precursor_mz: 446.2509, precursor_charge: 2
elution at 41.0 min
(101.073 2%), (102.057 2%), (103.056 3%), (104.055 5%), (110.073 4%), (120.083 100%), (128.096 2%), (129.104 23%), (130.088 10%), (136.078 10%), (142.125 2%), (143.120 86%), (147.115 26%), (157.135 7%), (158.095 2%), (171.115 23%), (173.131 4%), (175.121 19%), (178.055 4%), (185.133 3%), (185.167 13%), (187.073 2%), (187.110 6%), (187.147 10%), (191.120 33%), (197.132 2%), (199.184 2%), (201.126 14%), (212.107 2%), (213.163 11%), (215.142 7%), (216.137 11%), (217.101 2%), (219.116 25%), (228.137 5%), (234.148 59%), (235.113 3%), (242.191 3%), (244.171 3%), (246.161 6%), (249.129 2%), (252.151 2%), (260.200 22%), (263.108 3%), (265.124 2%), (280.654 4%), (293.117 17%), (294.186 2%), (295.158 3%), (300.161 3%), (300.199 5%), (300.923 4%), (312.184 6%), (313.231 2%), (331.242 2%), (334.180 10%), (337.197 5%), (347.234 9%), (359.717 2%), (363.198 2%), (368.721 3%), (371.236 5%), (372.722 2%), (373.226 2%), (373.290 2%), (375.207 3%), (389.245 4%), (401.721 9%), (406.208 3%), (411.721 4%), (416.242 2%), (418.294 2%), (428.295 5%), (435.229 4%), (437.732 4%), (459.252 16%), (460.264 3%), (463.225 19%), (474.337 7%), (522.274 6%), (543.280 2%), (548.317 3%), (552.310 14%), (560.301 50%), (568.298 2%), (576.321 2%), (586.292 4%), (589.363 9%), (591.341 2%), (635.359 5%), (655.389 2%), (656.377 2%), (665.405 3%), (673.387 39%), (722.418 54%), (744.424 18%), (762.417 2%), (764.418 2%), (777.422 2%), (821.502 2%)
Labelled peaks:
| m/z | ion |
|---|---|
| 175.12 | y1 +R |
| 312.18 | y2 +H |
| 459.25 | y3 +F |
| 560.30 | y4 +T |
| 280.65 | y4²⁺ |
| 673.39 | y5 +I |
| 337.20 | y5²⁺ |
| 744.42 | y6 +A |
| 219.12 | b2 +FA |
| 158.10 | y1-NH3 |
| 295.16 | y2-NH3 |
| 191.12 | a2 |
| 110.07 | imm H |
| 120.08 | imm F |
Possible sequences:
- FAITFHR - firm
Modifications: none | Molecular formula: C43H62N12O9 | Error: +12.3 ppm | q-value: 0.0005

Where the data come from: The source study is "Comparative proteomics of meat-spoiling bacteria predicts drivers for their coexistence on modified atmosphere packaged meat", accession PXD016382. The sample: material: bacterial cells; medium: meat simulation medium; time: exponential growth phase. Digested with trypsin. The fragmentation method was HCD, and the measurements were made on Q Exactive HF-X.